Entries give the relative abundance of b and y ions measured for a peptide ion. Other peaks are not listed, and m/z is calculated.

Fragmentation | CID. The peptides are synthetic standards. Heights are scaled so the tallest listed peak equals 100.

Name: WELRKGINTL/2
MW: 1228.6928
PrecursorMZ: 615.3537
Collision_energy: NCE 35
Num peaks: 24
233.150 8 y2
316.129 22 b2
323.200 1 y6(2+)
347.193 4 y3
357.208 1 b5(2+)
401.251 3 y7(2+)
429.213 4 b3
442.261 6 b7(2+)
457.793 100 y8(2+)
460.277 1 y4
499.283 28 b8(2+)
517.298 3 y5
522.314 18 y9(2+)
549.806 44 b9(2+)
585.314 25 b4
645.393 15 y6
713.409 29 b5
770.431 9 b6
801.494 14 y7
883.515 48 b7
914.578 54 y8
997.558 15 b8
1043.621 8 y9
1098.605 1 b9

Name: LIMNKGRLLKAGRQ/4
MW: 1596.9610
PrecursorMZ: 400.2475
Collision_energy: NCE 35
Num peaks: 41
147.076 1 y1
152.092 1 y2(2+)
187.115 1 y5(3+)
216.122 1 y4(2+)
227.175 3 b2
271.830 1 b7(3+)
280.169 1 y5(2+)
303.178 1 y2
314.538 1 y8(3+)
329.191 1 b6(2+)
333.545 1 y9(3+)
336.711 1 y6(2+)
347.220 1 b9(3+)
358.216 1 b3
360.199 2 y3
376.244 1 y10(3+)
389.918 2 b10(3+)
393.253 1 y7(2+)
407.242 1 b7(2+)
413.597 1 b11(3+)
414.258 3 y11(3+)
431.236 2 y4
457.938 100 y12(3+)
463.784 1 b8(2+)
471.304 4 y8(2+)
472.259 1 b4
484.638 1 b13(3+)
495.633 27 y13(3+)
499.815 2 y9(2+)
520.326 1 b9(2+)
559.331 1 y5
563.862 2 y10(2+)
584.373 3 b10(2+)
600.354 1 b5
620.883 2 y11(2+)
657.375 1 b6
686.404 1 y12(2+)
813.476 1 b7
926.560 1 b8
941.600 1 y8
1039.645 1 b9

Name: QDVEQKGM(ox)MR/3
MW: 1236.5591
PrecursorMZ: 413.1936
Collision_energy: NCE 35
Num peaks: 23
153.583 1 y2(2+)
175.119 4 y1
227.101 10 y3(2+)
244.093 5 b2
255.612 12 y4(2+)
306.159 1 y2
319.659 44 y5(2+)
343.161 5 b3
364.682 6 b6(2+)
383.689 100 y6(2+)
448.210 87 y7(2+)
453.195 10 y3
466.711 2 b8(2+)
472.204 10 b4
497.744 59 y8(2+)
510.216 27 y4
532.231 4 b9(2+)
555.258 24 y9(2+)
600.262 1 b5
638.311 1 y5
728.357 1 b6
766.370 1 y6
785.379 1 b7

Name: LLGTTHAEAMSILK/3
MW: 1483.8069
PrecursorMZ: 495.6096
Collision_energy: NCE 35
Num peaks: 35
147.113 1 y1
187.144 1 y3(2+)
227.175 68 b2
260.197 1 y2
284.197 2 b3
296.180 1 y5(2+)
312.179 2 b6(2+)
347.698 1 b7(2+)
373.281 1 y3
385.245 3 b4
396.220 2 y7(2+)
412.219 2 b8(2+)
431.739 2 y8(2+)
447.738 2 b9(2+)
460.313 4 y4
486.292 8 b5
513.258 1 b10(2+)
550.792 12 y10(2+)
556.774 1 b11(2+)
591.353 2 y5
601.316 8 y11(2+)
613.316 3 b12(2+)
623.351 3 b6
662.391 4 y6
669.858 1 b13(2+)
686.369 100 y13(2+)
694.388 1 b7
791.433 4 y7
823.431 1 b8
862.470 3 y8
894.468 1 b9
999.529 1 y9
1100.577 1 y10
1112.541 1 b11
1225.625 1 b12

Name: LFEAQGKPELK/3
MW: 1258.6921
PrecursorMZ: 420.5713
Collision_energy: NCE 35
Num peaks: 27
147.113 1 y1
195.123 1 y3(2+)
243.650 1 y4(2+)
260.197 9 y2
261.160 11 b2
307.697 1 y5(2+)
336.208 1 y6(2+)
387.711 1 b7(2+)
389.239 1 y3
390.202 1 b3
400.237 1 y7(2+)
435.756 7 y8(2+)
436.237 7 b8(2+)
461.239 1 b4
486.292 2 y4
500.277 100 y9(2+)
500.759 100 b9(2+)
557.301 1 b10(2+)
589.298 1 b5
614.387 1 y5
646.320 1 b6
671.409 1 y6
774.414 1 b7
799.467 1 y7
870.504 1 y8
871.467 1 b8
1000.510 1 b9

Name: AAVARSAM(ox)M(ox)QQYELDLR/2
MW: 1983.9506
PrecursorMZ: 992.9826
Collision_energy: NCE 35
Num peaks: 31
288.203 69 y2
313.187 3 b4
403.230 7 y3
461.218 4 b9(2+)
469.288 8 b5
516.314 20 y4
525.247 3 b10(2+)
556.320 3 b6
589.276 3 b11(2+)
606.290 3 y9(2+)
645.357 8 y5
715.326 9 y11(2+)
735.329 8 b13(2+)
774.393 11 b8
791.871 16 b14(2+)
808.420 14 y6
905.927 9 b16(2+)
921.428 13 b9
936.479 1 y7
957.464 24 y16(2+)
1049.487 6 b10
1064.537 8 y8
1177.545 7 b11
1211.573 5 y9
1340.609 4 b12
1358.608 2 y10
1469.651 15 b13
1582.735 8 b14
1672.778 2 y13
1697.762 100 b15
1810.846 4 b16

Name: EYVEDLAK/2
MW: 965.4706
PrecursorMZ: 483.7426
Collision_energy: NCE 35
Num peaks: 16
147.113 16 y1
218.150 39 y2
288.155 10 y5(2+)
293.113 7 b2
331.234 16 y3
337.690 35 y6(2+)
392.182 14 b3
419.221 51 y7(2+)
446.261 81 y4
521.224 3 b4
575.304 100 y5
636.251 5 b5
674.372 31 y6
749.335 12 b6
820.372 20 b7
837.435 3 y7

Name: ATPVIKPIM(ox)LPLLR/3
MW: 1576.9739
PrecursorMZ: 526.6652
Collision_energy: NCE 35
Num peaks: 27
173.092 4 b2
175.119 1 y1
201.147 1 y3(2+)
249.674 1 y4(2+)
270.145 1 b3
288.203 1 y2
306.216 1 y5(2+)
369.213 2 b4
379.733 1 y6(2+)
410.768 1 b8(2+)
436.275 3 y7(2+)
482.297 1 b5
484.802 2 y8(2+)
498.340 3 y4
540.828 1 b10(2+)
548.849 3 y9(2+)
605.391 6 y10(2+)
610.392 1 b6
611.424 2 y5
645.896 1 b12(2+)
654.925 5 y11(2+)
703.452 100 y12(2+)
753.976 1 y13(2+)
820.529 1 b8
967.565 1 b9
968.596 1 y8
1080.649 1 b10